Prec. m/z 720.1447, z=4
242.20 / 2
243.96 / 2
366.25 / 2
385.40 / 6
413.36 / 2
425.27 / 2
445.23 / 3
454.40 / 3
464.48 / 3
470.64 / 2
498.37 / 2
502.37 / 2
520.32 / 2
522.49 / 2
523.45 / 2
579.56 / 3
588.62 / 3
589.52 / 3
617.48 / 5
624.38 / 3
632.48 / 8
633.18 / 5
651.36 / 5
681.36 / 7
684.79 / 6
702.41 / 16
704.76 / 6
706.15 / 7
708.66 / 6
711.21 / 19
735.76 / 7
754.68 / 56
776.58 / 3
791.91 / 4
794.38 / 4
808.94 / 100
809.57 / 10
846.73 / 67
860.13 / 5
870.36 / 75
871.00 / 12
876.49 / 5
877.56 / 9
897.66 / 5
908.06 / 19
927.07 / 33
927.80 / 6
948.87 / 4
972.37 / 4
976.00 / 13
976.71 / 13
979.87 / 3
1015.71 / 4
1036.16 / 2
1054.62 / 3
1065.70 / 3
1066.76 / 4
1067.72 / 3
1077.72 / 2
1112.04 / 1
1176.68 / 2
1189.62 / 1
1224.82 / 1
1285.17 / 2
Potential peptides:
#1 VGIALYGSR[+10.0083]PYSSLNQHDIVQSLTLK[+8.0142]	0.85
Modified residues: a heavy SILAC label on R9 and a heavy SILAC label on K26; Observed mass: 2876.550 Da; Stretches of unproven order: V1-G2, A4-L5, G7-S13, N15-T24, L25-K26
Fragment matches: 454.40 -> b5 | 617.48 -> b6 | 681.36 -> b13 2+ | 702.41 -> y12 2+ | 754.68 -> y20 3+ | 808.94 -> y21 3+ | 870.36 -> y23 3+ | 871.00 -> b24 3+ | 908.06 -> y24 3+ | 976.00 -> y17 2+ or b18-H2O 2+

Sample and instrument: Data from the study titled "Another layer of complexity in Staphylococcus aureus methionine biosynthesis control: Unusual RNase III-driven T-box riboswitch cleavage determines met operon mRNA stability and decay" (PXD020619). Organism of origin: Staphylococcus aureus subsp. aureus str. Newman. The sample: strain: Newman; material: cells; medium: chemically defined medium without methionine; treatment: methionine addition after methionine deprivation; dose: 10 mM methionine. enzyme=trypsin. MS2 resolution: low (0.5 m/z tolerance).